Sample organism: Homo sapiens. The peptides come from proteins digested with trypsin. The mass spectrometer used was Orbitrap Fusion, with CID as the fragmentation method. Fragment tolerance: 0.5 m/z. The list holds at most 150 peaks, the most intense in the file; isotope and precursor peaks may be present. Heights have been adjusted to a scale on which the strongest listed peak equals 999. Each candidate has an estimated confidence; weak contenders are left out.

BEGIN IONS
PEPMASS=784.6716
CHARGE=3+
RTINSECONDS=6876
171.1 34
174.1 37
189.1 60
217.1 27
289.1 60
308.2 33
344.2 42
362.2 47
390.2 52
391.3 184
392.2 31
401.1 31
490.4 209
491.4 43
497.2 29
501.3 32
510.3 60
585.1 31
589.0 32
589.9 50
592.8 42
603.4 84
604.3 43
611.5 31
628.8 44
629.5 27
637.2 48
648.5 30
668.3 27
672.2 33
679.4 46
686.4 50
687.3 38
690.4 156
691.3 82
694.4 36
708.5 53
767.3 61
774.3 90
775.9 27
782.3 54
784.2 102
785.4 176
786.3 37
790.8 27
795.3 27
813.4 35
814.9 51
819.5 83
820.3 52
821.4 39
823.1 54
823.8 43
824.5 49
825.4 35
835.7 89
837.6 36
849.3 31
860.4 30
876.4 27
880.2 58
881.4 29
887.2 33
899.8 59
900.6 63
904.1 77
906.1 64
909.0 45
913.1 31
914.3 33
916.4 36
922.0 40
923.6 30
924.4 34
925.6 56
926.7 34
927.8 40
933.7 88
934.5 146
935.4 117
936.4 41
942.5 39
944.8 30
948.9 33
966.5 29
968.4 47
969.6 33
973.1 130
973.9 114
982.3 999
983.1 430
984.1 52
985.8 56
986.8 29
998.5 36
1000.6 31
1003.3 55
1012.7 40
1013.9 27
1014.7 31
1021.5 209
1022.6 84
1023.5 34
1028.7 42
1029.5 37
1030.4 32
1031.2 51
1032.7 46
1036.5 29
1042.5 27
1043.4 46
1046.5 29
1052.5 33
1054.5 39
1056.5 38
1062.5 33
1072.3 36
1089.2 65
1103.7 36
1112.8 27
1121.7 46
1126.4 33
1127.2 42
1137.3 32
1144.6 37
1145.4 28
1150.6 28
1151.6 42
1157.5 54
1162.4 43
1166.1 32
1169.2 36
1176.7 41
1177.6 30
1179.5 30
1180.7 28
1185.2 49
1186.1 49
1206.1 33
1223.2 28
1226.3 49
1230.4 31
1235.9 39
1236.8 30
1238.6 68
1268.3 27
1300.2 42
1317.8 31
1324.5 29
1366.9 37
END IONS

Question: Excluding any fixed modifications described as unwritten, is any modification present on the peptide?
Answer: Yes, it bears acetylation on the N-terminus.

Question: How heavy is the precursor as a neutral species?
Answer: The neutral mass is 2350.993 Da, from (m/z − 1.00728) × 3.

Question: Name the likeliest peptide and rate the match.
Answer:
- [Acetyl]-MDTPPLSDSESESDESLVTDR (confidence 99%)

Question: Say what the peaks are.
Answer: b1+ at 174.1, b2+ at 289.1, a3+ at 362.2, b3+ at 390.2, y3+ at 391.3, y3+ iso1 at 392.2, y4+ at 490.4, y4+ iso1 at 491.4, y5+ at 603.4, y5+ iso1 at 604.3, b6-H2O+ at 679.4, y6+ at 690.4, y6+ iso1 at 691.3, y7+ at 819.5, y7+ iso1 at 820.3, b8-H2O+ at 881.4, y17++ at 933.7, y8+ at 934.5, y18-H2O++ or b18-NH3++ at 973.1, y18++ at 982.3, y9+ at 1021.5, y9+ iso1 at 1022.6, y10+ at 1150.6

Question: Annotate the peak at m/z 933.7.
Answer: m/z 933.7, ion y17++, the last 17 residues (PLSDSESESDESLVTDR), charge 2+.

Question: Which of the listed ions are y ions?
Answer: y3, y4, y5, y6, y7, y8, y9, y10, y17 and y18.